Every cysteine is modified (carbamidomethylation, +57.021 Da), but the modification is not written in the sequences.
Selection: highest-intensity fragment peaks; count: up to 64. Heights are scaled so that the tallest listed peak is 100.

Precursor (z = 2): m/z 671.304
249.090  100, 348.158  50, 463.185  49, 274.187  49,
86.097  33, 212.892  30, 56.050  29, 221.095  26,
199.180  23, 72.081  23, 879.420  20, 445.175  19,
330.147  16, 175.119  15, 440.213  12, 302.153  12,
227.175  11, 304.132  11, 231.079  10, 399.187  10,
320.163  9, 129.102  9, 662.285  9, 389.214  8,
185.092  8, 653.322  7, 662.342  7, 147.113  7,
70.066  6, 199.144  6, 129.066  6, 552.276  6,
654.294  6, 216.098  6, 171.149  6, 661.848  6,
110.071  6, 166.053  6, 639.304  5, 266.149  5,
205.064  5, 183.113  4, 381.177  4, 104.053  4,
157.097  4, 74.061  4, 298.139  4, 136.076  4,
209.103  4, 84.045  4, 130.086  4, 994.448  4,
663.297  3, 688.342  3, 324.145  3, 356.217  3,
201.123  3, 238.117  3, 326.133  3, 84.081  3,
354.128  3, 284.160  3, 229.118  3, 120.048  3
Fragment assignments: {"175.119": "y1", "274.187": "y2", "389.214": "y3", "552.276": "y4", "653.322": "y5", "879.420": "y7", "440.213": "y7^2", "994.448": "y8", "249.090": "b2", "348.158": "b3", "463.185": "b4", "185.092": "b2-CH4SO", "231.079": "b2-H2O", "284.160": "b3-CH4SO", "330.147": "b3-H2O", "399.187": "b4-CH4SO", "445.175": "b4-H2O", "120.048": "a1", "221.095": "a2", "320.163": "a3", "639.304": "p-CH4SO^2", "183.113": "int. TV-H2O", "201.123": "int. TV", "70.066": "Imm-P", "72.081": "Imm-V", "74.061": "Imm-T", "84.045": "Imm-E-H2O", "104.053": "Imm-M", "136.076": "Imm-Y"}
Top candidate: M(+15.99)TVDPETYDVR (prob. 99%)
Elemental formula: C56H88N14O22S
Matched intensity: 63%
Cleavages seen: 8 of 10
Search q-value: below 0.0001
Source protein: Urease (URE1, O13465)
Protein's organism: Cryptococcus neoformans
Measured neutral mass: 1340.593 Da

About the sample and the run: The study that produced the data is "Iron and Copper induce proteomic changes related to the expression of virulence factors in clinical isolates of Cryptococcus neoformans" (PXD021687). Taxonomy: Cryptococcus neoformans VNI. Experimental condition: strain: clinical isolate 2807 (VNI); material: cytoplasmic protein extract of yeast cells; medium: minimal medium. Proteolysis: trypsin. Measurements were performed with Q Exactive HF as the instrument.